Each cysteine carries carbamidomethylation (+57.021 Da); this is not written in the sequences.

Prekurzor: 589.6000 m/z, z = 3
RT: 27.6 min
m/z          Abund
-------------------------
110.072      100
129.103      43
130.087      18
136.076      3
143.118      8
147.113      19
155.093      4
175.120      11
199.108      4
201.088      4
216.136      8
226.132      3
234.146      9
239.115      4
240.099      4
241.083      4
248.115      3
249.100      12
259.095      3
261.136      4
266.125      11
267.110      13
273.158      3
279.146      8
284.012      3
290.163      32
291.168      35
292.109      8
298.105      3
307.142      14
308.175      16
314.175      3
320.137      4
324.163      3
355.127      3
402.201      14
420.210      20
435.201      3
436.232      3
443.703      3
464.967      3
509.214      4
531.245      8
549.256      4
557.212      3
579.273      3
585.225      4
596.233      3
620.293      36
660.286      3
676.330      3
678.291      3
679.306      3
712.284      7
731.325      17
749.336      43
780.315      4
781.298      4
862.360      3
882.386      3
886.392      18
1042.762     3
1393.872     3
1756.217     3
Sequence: LHQQDCVHEAEEGSK, probability 99%
Intensity explained: 69%
Bonds covered: 8 of 14
From protein: TBC1 domain family member 14 (TBC1D14, Q9P2M4)
Organism: Homo sapiens
Neutral mass: 1765.778 Da
Stretches of unproven order: L1-V7
Ions assigned: y1 (147.113) | y2 (234.146) | y3 (291.168) | y4 (420.210) | y5 (549.256) | y6 (620.293) | y7 (749.336) | y8 (886.392) | y8^2+ (443.703) | y1-H2O (129.103) | y1-NH3 (130.087) | y2-H2O (216.136) | y3-H2O (273.158) | y4-H2O (402.201) | y5-H2O (531.245) | y5-H2O^2+ (266.125) | y7-H2O (731.325) | EA internal (201.088) | HE-CO internal (239.115) | EE-H2O internal (241.083) | HE-H2O internal (249.100) | EE internal (259.095) | HE internal (267.110) | HQQD internal (509.214) | Imm-H (110.072)

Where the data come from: Biological source: Homo sapiens. The fragmentation method was HCD.